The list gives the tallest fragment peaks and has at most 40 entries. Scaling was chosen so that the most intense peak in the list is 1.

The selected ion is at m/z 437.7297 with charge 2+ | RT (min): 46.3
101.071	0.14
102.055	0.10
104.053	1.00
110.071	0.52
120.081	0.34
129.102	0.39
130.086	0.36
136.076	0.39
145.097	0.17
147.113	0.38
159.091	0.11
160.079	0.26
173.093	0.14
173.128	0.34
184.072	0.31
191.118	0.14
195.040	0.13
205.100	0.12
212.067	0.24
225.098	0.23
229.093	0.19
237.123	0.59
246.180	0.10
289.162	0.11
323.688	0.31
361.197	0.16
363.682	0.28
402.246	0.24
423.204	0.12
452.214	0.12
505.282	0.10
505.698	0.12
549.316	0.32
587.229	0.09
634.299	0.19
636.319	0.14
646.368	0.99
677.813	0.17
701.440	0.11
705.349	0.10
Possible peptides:
* NNPFINR, fairly confident, 95%
Modified residues: none | Elemental formula: C38H59N13O11 | Matched intensity: 26% | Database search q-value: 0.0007
Fragment ions: 646.368 y5, 120.081 immonium F, 549.316 y4, 323.688 y5^2+, 402.246 y3, 212.067 b2-NH3, 229.093 b2, 289.162 y2

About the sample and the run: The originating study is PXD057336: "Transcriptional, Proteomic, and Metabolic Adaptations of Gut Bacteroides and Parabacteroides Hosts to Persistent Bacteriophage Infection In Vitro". Proteolytic enzyme: trypsin. Tandem mass spectra were obtained on Orbitrap Exploris 480 by means of HCD fragmentation.